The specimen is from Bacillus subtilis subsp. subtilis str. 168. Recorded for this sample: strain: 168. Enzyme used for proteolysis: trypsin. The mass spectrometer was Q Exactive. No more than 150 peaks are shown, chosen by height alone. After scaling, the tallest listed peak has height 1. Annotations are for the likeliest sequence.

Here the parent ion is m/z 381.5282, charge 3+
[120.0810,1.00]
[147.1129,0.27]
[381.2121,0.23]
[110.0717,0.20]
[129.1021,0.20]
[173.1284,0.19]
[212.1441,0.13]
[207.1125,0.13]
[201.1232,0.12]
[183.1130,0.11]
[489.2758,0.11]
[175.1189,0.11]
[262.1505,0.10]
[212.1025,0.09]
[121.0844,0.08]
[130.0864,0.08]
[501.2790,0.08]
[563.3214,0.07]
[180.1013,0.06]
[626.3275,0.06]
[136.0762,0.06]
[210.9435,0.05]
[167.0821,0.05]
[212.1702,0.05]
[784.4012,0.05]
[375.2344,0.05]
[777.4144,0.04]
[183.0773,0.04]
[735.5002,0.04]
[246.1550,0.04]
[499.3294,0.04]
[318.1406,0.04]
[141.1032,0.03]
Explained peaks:
- 175.1189: y(1)
- 262.1505: y(2)
- 375.2344: y(3)
- 489.2758: y(4)
- 626.3275: y(5)
- 784.4012: y(7)
- 173.1284: int LS-CO
- 183.1130: int LS-H2O
- 201.1232: int LS
- 212.1025: int PN
- 110.0717: imm(H)
- 120.0810: imm(F)
- 121.0844: imm(F) 13C
Best hit: FPNASHNLSR, 0.99
Formula: C49H75N17O15 | Mass error: -0.1 ppm | Share of listed intensity explained: 57% | Bonds covered: 6 of 9 | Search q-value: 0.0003 | From protein: Uncharacterized peptidase YuxL (yuxL, P39839) | Species: Bacillus subtilis | Observed mass: 1141.563 Da | Stretches of unproven order: F1-N3, A4-S5